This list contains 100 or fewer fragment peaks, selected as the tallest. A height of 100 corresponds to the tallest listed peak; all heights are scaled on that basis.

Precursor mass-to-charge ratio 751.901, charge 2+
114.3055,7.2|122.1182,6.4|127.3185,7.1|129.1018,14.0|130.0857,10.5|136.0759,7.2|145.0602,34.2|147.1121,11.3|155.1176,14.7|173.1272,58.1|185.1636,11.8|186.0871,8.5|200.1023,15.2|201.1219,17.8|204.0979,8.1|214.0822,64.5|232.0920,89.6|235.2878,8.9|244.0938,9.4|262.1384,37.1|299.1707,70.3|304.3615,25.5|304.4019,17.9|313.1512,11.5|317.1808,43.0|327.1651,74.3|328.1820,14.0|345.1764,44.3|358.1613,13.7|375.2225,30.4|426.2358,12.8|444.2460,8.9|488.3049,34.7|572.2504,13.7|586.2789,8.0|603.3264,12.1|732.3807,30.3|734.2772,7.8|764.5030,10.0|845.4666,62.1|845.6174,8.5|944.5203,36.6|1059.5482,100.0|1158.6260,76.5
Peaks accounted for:
- 147.11: y1
- 262.14: y2
- 375.22: y3
- 488.30: y4
- 603.33: y5
- 732.38: y6
- 845.47: y7
- 944.52: y8
- 1059.55: y9
- 1158.63: y10
- 145.06: b2
- 232.09: b3
- 345.18: b4
- 444.25: b5
- 129.10: y1-H2O
- 130.09: y1-NH3
- 214.08: b3-H2O
- 327.17: b4-H2O
- 426.24: b5-H2O
- 204.10: a3
- 317.18: a4
- 173.13: int(SI-CO)
- 201.12: int(SI)
- 358.16: int(LED)
Matches:
#1 SGSIVDVLEDLLDK (99%)
Share of listed intensity explained: 77%; Precursor neutral mass: 1501.787 Da

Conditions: Taxon: Prorocentrum donghaiense. Experimental condition: material: cells (field phytoplankton); setting: coastal sea, dinoflagellate bloom area; extract: tryptic peptides, high-pH reversed-phase fraction. The digesting enzyme was trypsin. Spectra from Q Exactive HF, fragmentation method HCD.